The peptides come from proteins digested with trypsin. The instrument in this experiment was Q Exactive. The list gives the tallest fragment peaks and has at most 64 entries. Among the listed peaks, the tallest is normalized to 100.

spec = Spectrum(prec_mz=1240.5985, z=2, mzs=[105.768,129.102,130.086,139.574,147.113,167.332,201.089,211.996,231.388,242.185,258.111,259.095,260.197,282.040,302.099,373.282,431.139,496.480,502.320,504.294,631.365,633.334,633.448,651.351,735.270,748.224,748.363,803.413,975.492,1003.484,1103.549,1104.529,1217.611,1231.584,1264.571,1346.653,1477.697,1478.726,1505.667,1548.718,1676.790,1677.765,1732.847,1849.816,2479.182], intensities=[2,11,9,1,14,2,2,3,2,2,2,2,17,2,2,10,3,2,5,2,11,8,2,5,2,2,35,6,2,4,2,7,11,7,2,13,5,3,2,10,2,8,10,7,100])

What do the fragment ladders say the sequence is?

Precursor m/z = 1240.5985, charge = 2+, neutral mass = 2479.182 Da.

y series, read from the C-terminus, starting from water plus a proton (19.018):
y1 147.113: +128.095 = K
y2 260.197: +113.084 = L/I
y3 373.282: +113.085 = L/I
y4 502.320: +129.038 = E
y5 631.365: +129.045 = E
y7 803.413: +172.048 = maybe D + G; order not shown
y9 1003.484: +200.071 = maybe A + E, or C + P; order not shown
Beyond the last y ion, up to the whole peptide (MH+): 1476.71 = a gap, not read here

b ions: N-terminus first, starting mass one proton (1.007):
b 504.294: +503.287 = a gap, not read here
b 633.334: +129.040 = E
b 748.363: +115.029 = tentatively D
b 975.492: +227.129 = maybe A + R, or L/I + N, or Q + V; order not shown
b 1104.529: +129.037 = E
b 1217.611: +113.082 = L/I
b 1346.653: +129.042 = E
b 1477.697: +131.044 = M
b 1548.718: +71.021 = A
b 1677.765: +129.047 = E
b 1849.816: +172.051 = maybe D + G; order not shown

Reading, N- to C-terminus: [503.287 Da]E[115.029 Da][227.129 Da]ELEMAE[172.051 Da]EELLK (unresolved stretches are given as masses). I and L are not distinguished.

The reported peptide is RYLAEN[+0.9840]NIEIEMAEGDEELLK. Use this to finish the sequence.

503.287 Da is RYLA, whose residues add up to 503.286.
115.029 Da is N[+0.9840], whose residues add up to 115.027.
227.129 Da is NI, whose residues add up to 227.127.
172.051 Da is GD, whose residues add up to 172.048.
Its calculated mass is 2479.179 Da, and the precursor gives 2479.182.

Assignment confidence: confident, 99%
Assignments: 129.102: y1-H2O, 130.086: y1-NH3, 147.113: y1, 201.089: int(AE), 242.185: y2-H2O, 260.197: y2, 302.099: int(EGD), 373.282: y3, 431.139: int(EGDE), 502.320: y4, 504.294: b4, 631.365: y5, 633.334: b5, 748.363: b6, 803.413: y7, 975.492: b8, 1003.484: y9, 1104.529: b9, 1217.611: b10, 1231.584: precursor-H2O^2+, 1346.653: b11, 1477.697: b12, 1548.718: b13, 1677.765: b14, 1732.847: y15, 1849.816: b16